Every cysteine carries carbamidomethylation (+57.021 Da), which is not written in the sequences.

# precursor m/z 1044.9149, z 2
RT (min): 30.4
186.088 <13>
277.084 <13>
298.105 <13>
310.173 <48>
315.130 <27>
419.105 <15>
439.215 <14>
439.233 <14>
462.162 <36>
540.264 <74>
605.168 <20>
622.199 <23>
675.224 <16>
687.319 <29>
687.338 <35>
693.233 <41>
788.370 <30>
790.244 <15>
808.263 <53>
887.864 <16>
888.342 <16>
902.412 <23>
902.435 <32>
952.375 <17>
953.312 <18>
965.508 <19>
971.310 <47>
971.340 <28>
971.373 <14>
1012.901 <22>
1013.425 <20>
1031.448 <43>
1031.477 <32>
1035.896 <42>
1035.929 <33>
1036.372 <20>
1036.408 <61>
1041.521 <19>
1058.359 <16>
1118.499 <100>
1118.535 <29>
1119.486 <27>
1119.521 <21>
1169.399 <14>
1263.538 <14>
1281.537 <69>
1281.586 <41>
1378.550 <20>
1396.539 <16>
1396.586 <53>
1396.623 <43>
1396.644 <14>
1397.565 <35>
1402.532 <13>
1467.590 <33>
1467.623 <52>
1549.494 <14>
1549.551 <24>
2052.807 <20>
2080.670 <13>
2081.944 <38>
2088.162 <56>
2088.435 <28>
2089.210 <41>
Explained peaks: 310.173 (y2+); 439.215 (y3+); 540.264 (y4+); 687.338 (y5+); 788.370 (y6+); 902.435 (y7+); 1031.477 (y8+); 1118.499 (y9+); 1281.586 (y10+); 1396.586 (y11+); 1467.623 (y12+); 887.864 (y14++); 952.375 (y15++); 186.088 (b2+); 315.130 (b3+); 462.162 (b4+); 622.199 (b5+); 693.233 (b6+); 808.263 (b7+); 971.310 (b8+); 1058.359 (b9+); 1549.551 (b13+); 1263.538 (y10-H2O+); 298.105 (b3-NH3+); 605.168 (b5-NH3+); 675.224 (b6-H2O+); 790.244 (b7-H2O+); 953.312 (b8-H2O+); 1169.399 (b10-H2O+); 1035.896 (precursor-H2O++); 1036.408 (precursor-NH3++); 277.084 (internal EM(ox))
Candidate: GQEM(ox)CADYSENTFTEYK
Estimated confidence: very high
Formula: C87H125N21O35S2
Share of listed intensity explained: 55%
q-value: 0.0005
Source protein: Vitamin D-binding protein (Gc, P21614)
Residues: 403-419
Protein's organism: Mus musculus
Neutral mass: 2087.815 Da

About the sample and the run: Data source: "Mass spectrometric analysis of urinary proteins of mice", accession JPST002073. Biological source: Mus musculus. Conditions of this sample: material: urine. For digestion, trypsin was used. Instrument | TripleTOF 5600.